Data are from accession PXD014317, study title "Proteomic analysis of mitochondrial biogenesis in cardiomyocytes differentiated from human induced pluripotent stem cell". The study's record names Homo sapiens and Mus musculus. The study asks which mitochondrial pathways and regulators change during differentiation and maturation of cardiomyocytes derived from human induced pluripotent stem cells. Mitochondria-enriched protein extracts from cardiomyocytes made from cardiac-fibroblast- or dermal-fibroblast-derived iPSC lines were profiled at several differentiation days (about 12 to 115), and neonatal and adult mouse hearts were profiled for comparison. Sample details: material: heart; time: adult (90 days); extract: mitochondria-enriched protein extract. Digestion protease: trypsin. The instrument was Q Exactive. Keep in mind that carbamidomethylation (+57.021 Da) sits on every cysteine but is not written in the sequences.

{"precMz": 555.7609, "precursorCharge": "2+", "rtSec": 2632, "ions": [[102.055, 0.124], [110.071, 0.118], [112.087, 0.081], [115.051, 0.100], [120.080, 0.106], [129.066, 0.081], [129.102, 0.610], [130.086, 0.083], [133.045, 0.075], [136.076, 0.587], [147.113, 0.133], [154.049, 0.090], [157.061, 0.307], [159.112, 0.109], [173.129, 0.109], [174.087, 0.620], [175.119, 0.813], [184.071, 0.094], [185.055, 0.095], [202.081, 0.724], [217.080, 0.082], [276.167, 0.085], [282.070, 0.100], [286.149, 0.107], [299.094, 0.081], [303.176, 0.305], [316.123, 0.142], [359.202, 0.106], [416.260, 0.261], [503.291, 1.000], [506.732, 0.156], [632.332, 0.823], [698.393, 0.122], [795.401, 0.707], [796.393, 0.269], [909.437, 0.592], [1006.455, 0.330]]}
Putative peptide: NSNYESIQR
Confidence: almost certain
Alternatives: -
PTMs: none | Monoisotopic mass: 1109.5102 Da | Backbone bonds with an ion: 7 of 8 | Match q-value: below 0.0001 | Protein: Protein phosphatase PTC7 homolog (Pptc7, Q6NVE9) | Order not fixed by the main ion series: N1-S2
Fragment annotation: y4 = 503.291 | y5 = 632.332 | y1 = 175.119 | b2 = 202.081 | y6 = 795.401 | a2 = 174.087 | y7 = 909.437 | imm Y = 136.076 | y2 = 303.176 | y3 = 416.260 | b3 = 316.123 | imm E = 102.055 | y2-NH3 = 286.149 | b2-NH3 = 185.055 | b2-H2O = 184.071 | internal-ES = 217.080 | b3-NH3 = 299.094 | imm R-NH3 = 112.087